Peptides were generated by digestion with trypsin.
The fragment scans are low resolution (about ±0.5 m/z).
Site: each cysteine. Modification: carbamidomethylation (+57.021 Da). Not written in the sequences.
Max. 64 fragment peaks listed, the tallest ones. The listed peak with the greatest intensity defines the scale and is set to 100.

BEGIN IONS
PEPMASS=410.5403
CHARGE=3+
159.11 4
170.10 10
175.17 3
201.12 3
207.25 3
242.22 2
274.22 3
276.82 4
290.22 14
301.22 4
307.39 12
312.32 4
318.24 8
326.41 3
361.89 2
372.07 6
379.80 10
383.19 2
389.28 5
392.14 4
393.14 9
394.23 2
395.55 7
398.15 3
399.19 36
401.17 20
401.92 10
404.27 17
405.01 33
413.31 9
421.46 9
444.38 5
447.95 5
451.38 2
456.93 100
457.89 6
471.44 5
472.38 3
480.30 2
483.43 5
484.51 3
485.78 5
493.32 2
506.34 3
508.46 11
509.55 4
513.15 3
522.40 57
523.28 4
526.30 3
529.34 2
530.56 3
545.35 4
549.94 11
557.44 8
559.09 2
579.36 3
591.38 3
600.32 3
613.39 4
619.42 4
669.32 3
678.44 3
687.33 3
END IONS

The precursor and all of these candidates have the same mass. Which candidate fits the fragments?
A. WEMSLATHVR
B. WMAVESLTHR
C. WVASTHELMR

Which one? B, WMAVESLTHR. The counts of b and y ions that match are 5 for A, 13 for B and 6 for C.

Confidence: confident, 99%
Explained peaks: y1 at 175.17, y2 at 312.32, y3 at 413.31, y4 at 526.30, y5 at 613.39, y5++ at 307.39, y7++ at 421.46, y8++ at 456.93, y9++ at 522.40, b2 at 318.24, b3 at 389.28, a2 at 290.22